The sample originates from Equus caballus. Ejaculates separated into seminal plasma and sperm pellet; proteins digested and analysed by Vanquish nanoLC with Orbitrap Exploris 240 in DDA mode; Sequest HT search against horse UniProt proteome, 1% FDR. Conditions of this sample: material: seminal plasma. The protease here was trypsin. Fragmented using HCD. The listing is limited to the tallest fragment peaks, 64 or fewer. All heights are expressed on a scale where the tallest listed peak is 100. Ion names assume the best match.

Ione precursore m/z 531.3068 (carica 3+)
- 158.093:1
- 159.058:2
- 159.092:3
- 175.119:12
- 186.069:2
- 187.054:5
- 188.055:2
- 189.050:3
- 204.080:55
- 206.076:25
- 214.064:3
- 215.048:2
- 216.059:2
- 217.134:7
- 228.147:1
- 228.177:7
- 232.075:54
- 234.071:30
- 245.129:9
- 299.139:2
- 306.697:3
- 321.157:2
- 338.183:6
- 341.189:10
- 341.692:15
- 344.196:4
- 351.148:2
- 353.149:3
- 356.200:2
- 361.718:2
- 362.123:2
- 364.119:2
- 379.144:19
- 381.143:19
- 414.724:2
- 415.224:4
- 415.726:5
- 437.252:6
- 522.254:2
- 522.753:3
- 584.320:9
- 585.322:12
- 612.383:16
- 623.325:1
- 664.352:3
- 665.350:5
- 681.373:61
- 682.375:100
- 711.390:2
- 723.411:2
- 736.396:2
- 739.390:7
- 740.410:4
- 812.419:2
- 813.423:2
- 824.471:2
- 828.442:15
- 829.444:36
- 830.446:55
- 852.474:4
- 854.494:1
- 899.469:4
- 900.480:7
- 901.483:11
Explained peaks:
- 158.09: y1-NH3
- 159.09: imm. W
- 175.12: y1
- 306.70: y5++
- 612.38: y5
- 723.41: y6-NH3
- 739.39: b6
- 852.47: b7
Peptide: WARDPLLQPLNLR 90%
Theoretical neutral mass: 1590.8994 Da | Error: -0.5 ppm | Bond coverage: 4 of 12 | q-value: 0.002 | Organism: Equus caballus | Order taken from the database: W1-L6, P9-L12
Probable co-eluting peptide: C(cam)AFPFVYR (2+), giving b2 232.08, y2 338.18, b3 379.14, y3 437.25, y4 584.32, y5 681.37, y6 828.44